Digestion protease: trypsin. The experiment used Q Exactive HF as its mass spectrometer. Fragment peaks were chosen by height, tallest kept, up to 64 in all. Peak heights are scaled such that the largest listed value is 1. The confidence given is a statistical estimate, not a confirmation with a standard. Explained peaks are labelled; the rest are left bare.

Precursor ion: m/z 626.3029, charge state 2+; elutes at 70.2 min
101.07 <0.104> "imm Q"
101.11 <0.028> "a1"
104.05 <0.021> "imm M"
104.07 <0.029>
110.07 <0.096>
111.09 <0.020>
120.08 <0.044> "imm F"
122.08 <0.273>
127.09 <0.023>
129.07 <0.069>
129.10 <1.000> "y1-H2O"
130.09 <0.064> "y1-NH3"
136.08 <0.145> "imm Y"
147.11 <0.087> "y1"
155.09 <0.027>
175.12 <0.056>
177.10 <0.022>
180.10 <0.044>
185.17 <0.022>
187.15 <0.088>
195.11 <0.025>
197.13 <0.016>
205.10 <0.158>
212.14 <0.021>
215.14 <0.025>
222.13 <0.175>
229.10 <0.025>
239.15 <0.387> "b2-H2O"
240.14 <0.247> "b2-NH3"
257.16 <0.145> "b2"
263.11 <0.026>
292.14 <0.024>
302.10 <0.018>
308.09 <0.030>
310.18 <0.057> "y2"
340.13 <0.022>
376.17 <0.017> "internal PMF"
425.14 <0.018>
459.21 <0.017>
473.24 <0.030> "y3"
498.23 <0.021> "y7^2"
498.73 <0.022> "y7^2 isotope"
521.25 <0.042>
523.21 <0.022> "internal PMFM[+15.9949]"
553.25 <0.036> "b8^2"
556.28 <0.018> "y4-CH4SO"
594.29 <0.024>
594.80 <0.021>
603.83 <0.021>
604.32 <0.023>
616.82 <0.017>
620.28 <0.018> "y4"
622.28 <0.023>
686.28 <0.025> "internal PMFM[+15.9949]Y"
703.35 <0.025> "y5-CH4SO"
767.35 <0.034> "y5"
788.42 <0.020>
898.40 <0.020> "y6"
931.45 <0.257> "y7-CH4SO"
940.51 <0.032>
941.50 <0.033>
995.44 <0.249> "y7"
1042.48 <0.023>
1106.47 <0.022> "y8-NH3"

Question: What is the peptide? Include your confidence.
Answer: KQPMFM[+15.9949]YYK [almost certain, 99%]